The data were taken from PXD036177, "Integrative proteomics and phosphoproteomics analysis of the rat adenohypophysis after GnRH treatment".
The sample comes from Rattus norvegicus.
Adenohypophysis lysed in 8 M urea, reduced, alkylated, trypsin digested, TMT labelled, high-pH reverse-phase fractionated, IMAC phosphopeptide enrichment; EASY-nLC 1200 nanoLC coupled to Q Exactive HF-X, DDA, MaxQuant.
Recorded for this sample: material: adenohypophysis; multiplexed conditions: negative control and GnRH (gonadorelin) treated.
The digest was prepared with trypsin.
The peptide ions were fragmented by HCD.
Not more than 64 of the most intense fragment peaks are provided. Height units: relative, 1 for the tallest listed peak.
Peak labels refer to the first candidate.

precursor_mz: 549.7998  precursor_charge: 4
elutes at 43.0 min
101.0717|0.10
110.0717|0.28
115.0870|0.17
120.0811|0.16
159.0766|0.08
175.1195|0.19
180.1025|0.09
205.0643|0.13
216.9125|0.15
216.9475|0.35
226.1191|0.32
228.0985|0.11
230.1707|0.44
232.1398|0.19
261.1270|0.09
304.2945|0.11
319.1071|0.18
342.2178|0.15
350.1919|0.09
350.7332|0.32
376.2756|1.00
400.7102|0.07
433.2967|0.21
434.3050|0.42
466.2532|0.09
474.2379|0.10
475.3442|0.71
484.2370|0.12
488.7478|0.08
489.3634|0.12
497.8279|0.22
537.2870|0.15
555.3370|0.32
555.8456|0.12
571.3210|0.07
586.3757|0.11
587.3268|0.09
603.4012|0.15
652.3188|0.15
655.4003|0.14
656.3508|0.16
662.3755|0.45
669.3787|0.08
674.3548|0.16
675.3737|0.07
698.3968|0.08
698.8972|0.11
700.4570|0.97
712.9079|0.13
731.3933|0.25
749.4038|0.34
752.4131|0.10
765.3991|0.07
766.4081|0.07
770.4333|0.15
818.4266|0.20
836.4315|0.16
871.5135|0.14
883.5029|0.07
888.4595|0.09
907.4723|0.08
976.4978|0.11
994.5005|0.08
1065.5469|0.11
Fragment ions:
376.28,y1 +K[TMT6plex]
475.34,y2 +V
603.40,y3 +Q
700.46,y4 +P
350.73,y4^2
871.51,y6 +GN
662.38,b4
749.40,b5 +S
836.43,b6 +S
907.47,b7 +A
994.50,b8 +S
1065.55,b9 +A
586.38,y3-17
342.22,y4-17^2
731.39,b5-18
818.43,b6-18
976.50,b8-18
159.08,int(SA)
205.06,int(M[Oxidation]G)
226.12,int(PQ)
261.13,int(IM[Oxidation])
319.11,int(M[Oxidation]GN)
101.07,Imm-Q
120.08,Imm-F
230.17,cleaved tag
Top candidate: [TMT6plex]-FGDLSSASAIM[Oxidation]GNPQVK[TMT6plex] (99%)
PTMs: a TMT 6/10/11-plex tag on the N-terminus, oxidation on M11 and a TMT 6/10/11-plex tag on K17
Theoretical neutral mass: 2195.1662 Da
Precursor mass error: +1.8 ppm
Share of listed intensity explained: 55%
Cleavages seen: 11 of 16
Source protein: Hemoglobin subunit beta-2 (P11517)
Residues: 46-62
Species: Rattus norvegicus
Measured neutral mass: 2195.170 Da
Stretches of unproven order: F1-L4, I10-M11, G12-N13